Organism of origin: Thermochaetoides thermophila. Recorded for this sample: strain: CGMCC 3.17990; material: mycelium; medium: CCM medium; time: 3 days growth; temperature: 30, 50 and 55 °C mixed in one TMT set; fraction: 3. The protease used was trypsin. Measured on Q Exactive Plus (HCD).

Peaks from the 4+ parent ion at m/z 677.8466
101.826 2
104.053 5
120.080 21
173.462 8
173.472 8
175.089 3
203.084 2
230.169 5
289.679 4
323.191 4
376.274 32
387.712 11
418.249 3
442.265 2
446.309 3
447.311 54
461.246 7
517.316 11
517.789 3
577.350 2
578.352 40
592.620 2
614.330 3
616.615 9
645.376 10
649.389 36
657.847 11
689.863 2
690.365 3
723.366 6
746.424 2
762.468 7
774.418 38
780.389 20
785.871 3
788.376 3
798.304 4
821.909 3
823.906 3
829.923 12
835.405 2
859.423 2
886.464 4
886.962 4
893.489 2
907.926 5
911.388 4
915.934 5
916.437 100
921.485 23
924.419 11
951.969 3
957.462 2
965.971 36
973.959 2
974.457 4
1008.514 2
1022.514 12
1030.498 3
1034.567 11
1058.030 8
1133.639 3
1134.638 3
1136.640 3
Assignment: (+229.16)-STVQEFLVNMSASADVLAMAK(+229.16) with a calcium ion in place of two protons (+37.947 Da) (unlocalised)
Assignment confidence: 90%
From protein: Cytochrome b-c1 complex subunit Rieske, mitochondrial (CTHT_0036520, G0S7E0)
Peaks accounted for: 376.274 (y1); 447.311 (y2); 578.352 (y3); 289.679 (y3^2); 649.389 (y4); 762.468 (y5); 788.376 (y13^2); 418.249 (b2); 517.316 (b3); 645.376 (b4); 774.418 (b5); 921.485 (b6); 1034.567 (b7); 1133.639 (b8); 746.424 (a5); 893.489 (a6); 175.089 (AM-CO internal); 203.084 (AM internal); 104.053 (imm. M); 120.080 (imm. F); 230.169 (tag ion); 1134.638 (b8 M+1)